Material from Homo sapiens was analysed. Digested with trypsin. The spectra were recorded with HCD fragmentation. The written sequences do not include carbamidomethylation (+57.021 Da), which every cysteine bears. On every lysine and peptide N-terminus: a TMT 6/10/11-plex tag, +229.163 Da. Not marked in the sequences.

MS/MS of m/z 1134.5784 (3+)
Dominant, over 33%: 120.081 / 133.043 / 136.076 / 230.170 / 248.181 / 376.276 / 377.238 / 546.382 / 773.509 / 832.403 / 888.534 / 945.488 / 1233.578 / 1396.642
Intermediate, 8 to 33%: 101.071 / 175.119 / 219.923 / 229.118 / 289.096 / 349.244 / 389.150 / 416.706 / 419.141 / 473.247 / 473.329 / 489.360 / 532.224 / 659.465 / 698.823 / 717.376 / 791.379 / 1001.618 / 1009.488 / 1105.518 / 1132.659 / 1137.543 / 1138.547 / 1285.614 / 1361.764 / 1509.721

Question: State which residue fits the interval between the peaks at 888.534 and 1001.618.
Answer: Peak-to-peak difference 113.084; matches leucine or isoleucine (L/I), residue mass 113.084.

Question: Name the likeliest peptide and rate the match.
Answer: FPQDDLCQYITSDDLTQMLDNLGLK
P(correct): 99%

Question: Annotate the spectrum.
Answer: y1+ at 376.276 | y2+ at 489.360 | y3+ at 546.382 | y4+ at 659.465 | y5+ at 773.509 | y6+ at 888.534 | y7+ at 1001.618 | y8+ at 1132.659 | y10+ at 1361.764 | b1+ at 377.238 | b4+ at 717.376 | b5+ at 832.403 | b6+ at 945.488 | b7+ at 1105.518 | b8+ at 1233.578 | b9+ at 1396.642 | b10+ at 1509.721 | a1+ at 349.244 | internal DL at 229.118 | internal CQ at 289.096 | internal DLC at 389.150 | internal TSDD at 419.141 | imm(Q) at 101.071 | imm(F) at 120.081 | imm(C(cam)) at 133.043 | imm(Y) at 136.076 | cleaved tag at 230.170

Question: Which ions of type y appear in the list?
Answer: y1, y2, y3, y4, y5, y6, y7, y8 and y10.

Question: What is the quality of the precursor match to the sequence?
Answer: Taking 1134.5718 as the calculated m/z, the error equals +5.8 ppm.